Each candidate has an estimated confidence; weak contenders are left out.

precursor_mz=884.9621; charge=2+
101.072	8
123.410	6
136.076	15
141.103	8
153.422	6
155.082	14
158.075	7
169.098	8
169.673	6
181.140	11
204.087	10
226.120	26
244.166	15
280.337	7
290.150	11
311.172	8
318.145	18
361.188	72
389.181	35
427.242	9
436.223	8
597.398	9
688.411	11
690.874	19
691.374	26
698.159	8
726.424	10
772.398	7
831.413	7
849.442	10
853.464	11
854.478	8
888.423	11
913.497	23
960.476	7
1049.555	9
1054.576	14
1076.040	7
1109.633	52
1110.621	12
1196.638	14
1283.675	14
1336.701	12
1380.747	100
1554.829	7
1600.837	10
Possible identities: {"APGYPSSPVTTASGTTLR[Label:13C(6)]": "near certain"}
PTMs: a heavy SILAC label on R18 | Chemical formula: C70[13C]6H123N21O27 | Precursor mass error: -0.1 ppm | Matched intensity: 66% | Cleavages seen: 9 of 17 | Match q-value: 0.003 | From protein: Chromodomain-helicase-DNA-binding protein 8 (CHD8, Q9HCK8) | Protein's organism: Homo sapiens | Precursor neutral mass: 1767.910 Da | Order taken from the database: P8-V9, T10-L17
Fragment assignments: y14 1380.747, a4 361.188, y11 1109.633, b4 389.181, y14++ isotope 691.374, b3 226.120, y9 913.497, y14++ 690.874, int PGY 318.145, imm Y 136.076, int PG 155.082, y12 1196.638, y13 1283.675, y1 181.140, y17++ 849.442, y16 1600.837, b2 169.098, a2 141.103, y15++ 772.398

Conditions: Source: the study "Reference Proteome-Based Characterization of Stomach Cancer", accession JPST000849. Sampled organism(s): Homo sapiens. Digestion protease: trypsin. Acquisition: HCD on Q Exactive.